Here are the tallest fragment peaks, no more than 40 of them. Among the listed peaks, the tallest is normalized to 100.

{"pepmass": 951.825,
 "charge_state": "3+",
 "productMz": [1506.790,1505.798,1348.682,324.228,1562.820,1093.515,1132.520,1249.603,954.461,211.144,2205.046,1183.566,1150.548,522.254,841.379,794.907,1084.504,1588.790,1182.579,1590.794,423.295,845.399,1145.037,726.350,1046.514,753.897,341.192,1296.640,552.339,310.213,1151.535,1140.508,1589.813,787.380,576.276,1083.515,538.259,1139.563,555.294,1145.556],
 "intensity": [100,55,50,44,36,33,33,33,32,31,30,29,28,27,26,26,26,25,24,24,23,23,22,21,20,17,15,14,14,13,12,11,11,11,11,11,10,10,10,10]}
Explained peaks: nothing assigned
First choice: none found

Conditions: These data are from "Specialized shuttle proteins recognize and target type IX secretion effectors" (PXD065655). Material from Flavobacterium johnsoniae was analysed. Conditions of this sample: strain: CJ1827 (streptomycin-resistant derivative of ATCC 17061); material: cell lysate; medium: Casitone Yeast Extract (CYE); extract: anti-GFP co-immunoprecipitation after DSSO cross-linking. Proteins were proteolysed with trypsin. The mass spectrometer was Q Exactive Plus. Processing: isotope clusters collapsed and converted to charge 1; other peaks left as measured.